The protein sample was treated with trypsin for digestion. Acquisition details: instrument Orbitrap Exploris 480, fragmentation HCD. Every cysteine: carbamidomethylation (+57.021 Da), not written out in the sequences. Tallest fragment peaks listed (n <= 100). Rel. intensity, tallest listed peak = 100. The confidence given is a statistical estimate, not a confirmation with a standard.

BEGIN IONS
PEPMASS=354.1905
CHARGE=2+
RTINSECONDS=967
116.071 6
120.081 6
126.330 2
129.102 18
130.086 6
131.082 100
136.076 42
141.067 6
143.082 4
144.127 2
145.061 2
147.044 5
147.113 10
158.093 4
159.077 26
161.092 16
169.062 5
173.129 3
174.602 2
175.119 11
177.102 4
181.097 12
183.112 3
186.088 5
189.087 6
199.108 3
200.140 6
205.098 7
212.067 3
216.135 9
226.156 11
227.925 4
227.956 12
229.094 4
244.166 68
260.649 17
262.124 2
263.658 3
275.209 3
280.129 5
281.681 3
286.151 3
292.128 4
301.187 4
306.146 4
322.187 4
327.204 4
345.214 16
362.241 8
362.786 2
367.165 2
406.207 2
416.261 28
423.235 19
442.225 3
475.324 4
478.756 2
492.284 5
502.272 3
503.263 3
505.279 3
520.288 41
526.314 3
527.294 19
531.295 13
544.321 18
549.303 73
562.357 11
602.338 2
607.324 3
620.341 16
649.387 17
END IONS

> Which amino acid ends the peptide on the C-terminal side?
K = lysine.

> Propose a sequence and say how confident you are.
SAGFTPK, secure, 99%

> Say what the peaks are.
120.081 = F immonium; 129.102 = y1-H2O; 130.086 = y1-NH3; 131.082 = a2; 141.067 = b2-H2O; 147.113 = y1; 159.077 = b2; 177.102 = int. GF-CO; 181.097 = int. TP-H2O; 199.108 = int. TP; 205.098 = int. GF; 226.156 = y2-H2O; 244.166 = y2; 306.146 = int. GFT; 327.204 = y3-H2O; 345.214 = y3; 492.284 = y4; 531.295 = y5-H2O; 549.303 = y5; 620.341 = y6
Probable co-eluting peptide: ANNLSSLSKK/3 at m/z 354.54, with 186.088 = b2; 275.209 = y2; 362.241 = y3; 475.324 = y4; 562.357 = y5; 649.387 = y6